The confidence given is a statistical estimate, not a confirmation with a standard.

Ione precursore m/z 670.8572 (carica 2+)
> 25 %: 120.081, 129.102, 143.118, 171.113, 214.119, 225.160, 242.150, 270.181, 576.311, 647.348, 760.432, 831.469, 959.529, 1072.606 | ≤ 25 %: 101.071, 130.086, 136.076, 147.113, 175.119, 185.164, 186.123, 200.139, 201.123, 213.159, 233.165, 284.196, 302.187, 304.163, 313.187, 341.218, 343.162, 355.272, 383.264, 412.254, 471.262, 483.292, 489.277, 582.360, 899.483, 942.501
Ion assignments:
147.113	y1 +K
899.483	y7
214.119	b2 +[Carbamidomethyl]-VG
343.162	b3 +E
130.086	y1-NH3
129.102	a1
186.123	a2
120.081	F immonium
136.076	Y immonium
Top candidate: [Carbamidomethyl]-VGEVTYVELFK, 30% / anything else, 70%

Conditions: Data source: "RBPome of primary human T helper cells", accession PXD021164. The sample was obtained from Homo sapiens. Recorded for this sample: material: CD4+ T helper cells (TH0 culture); treatment: UV crosslinking; extract: oligo-dT RNA interactome capture eluate, RNase treated. The protein sample was treated with trypsin for digestion. Spectra were acquired by HCD fragmentation; the instrument was Q Exactive HF.